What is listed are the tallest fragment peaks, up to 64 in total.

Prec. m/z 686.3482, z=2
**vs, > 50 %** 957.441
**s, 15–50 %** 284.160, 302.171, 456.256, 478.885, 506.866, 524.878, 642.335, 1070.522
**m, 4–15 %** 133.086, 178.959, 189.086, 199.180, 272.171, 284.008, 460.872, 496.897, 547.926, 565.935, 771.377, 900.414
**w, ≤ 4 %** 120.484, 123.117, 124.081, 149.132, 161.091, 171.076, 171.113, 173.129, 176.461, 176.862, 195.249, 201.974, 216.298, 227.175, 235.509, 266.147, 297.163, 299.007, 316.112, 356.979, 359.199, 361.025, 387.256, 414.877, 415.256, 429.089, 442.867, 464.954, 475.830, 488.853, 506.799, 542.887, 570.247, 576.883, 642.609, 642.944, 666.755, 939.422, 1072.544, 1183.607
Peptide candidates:
  TSLIGEEWPSPR [confident]
PTMs: none; Chemical formula: C61H94N16O20; Precursor error: -0.9 ppm; Organism: Homo sapiens; Measured neutral mass: 1370.682 Da
Fragment ions: 161.091: a2, 171.076: b2-H2O, 171.113: int IG, 189.086: b2, 199.180: int LI-CO, 227.175: int LI, 272.171: y2, 284.160: b3-H2O, 302.171: b3, 316.112: int GEE, 359.199: y3, 415.256: b4, 456.256: y4, 642.335: y5, 771.377: y6, 900.414: y7, 939.422: y8-H2O, 957.441: y8, 1070.522: y9, 1183.607: y10

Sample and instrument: Sample: Homo sapiens. The enzyme used for digestion was trypsin. The experiment used HCD for fragmentation.